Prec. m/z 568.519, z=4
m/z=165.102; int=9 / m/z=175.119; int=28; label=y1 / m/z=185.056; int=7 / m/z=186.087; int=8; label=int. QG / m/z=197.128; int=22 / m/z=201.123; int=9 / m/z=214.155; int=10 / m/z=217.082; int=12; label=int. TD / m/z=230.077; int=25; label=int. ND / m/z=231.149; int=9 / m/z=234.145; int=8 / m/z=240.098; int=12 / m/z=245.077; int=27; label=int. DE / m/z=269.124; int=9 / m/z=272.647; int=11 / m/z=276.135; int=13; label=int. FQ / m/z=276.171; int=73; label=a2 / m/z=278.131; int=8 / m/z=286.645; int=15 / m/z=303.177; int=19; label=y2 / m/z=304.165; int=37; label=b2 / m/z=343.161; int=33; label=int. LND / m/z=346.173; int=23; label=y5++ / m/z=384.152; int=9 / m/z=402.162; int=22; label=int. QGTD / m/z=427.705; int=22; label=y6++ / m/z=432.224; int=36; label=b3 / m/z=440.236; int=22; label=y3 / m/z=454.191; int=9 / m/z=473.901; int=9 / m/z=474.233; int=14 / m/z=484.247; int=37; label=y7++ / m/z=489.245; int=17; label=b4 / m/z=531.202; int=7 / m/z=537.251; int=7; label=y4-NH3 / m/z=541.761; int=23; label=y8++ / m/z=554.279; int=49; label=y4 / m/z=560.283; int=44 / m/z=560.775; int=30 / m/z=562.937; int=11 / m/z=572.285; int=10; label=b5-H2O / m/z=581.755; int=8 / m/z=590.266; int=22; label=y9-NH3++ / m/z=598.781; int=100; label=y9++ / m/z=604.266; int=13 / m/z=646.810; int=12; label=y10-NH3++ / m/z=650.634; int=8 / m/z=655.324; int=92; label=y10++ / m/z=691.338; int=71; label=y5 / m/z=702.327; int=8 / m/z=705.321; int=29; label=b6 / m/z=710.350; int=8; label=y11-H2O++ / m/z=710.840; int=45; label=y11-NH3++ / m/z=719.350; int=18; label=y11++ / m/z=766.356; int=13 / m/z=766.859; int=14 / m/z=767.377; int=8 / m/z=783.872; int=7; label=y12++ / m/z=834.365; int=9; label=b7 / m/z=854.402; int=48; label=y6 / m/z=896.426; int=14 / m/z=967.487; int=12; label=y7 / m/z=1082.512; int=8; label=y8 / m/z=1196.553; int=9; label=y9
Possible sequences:
- (cam)-VFQGTDEQLNDLYHNHQR, fair
Measured neutral mass: 2270.047 Da

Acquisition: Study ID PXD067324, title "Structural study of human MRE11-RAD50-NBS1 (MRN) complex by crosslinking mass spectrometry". Sampled organism(s): Homo sapiens. The sample: material: purified recombinant MRN complex with ATM and DNA; strain: Expi293F (expression host); treatment: BS3 crosslinking with 80 bp dsDNA, ATP and ATM; extract: in-gel trypsin digest. The digesting enzyme was trypsin. Instrument used: Orbitrap Exploris 480. Fragment m/z values are singly charged equivalents where a charge could be assigned, and as recorded otherwise.